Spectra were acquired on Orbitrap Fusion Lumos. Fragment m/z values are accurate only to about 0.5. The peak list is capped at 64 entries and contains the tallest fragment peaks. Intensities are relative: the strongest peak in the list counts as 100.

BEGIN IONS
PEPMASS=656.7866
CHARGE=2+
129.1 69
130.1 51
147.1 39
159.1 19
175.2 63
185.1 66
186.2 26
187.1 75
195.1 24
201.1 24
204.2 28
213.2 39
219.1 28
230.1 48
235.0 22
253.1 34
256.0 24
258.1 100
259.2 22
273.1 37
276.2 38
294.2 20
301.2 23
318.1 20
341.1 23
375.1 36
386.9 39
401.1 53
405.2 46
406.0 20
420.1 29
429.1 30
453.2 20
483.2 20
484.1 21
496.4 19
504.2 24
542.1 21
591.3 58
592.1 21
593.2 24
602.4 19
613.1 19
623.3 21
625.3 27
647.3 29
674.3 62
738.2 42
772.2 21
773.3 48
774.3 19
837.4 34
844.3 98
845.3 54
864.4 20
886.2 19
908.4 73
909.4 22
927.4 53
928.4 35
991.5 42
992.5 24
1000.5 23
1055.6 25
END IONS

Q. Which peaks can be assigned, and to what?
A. 175.2 = y1 +R | 375.1 = y3 +AE | 504.2 = y4 +E | 591.3 = y5 +S | 738.2 = y6 +M(+15.99) | 837.4 = y7 +V | 908.4 = y8 +A | 258.1 = b2 +AW | 405.2 = b3 +M(+15.99) | 230.1 = a2 | 159.1 = imm(W) | 592.1 = y5 isotope | 909.4 = y8 isotope

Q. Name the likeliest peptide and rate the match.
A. AWM(+15.99)AVM(+15.99)SEAER
Assignment confidence: 0.99

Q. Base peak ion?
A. The identity of the m/z 258.1 peak is b2: the first 2 residues (AW), charge 1+.

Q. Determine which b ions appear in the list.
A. b2 and b3.

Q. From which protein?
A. Protein kinase C and casein kinase substrate in neurons 2 protein (Pacsin2, Q9QY17), residues 82 to 92.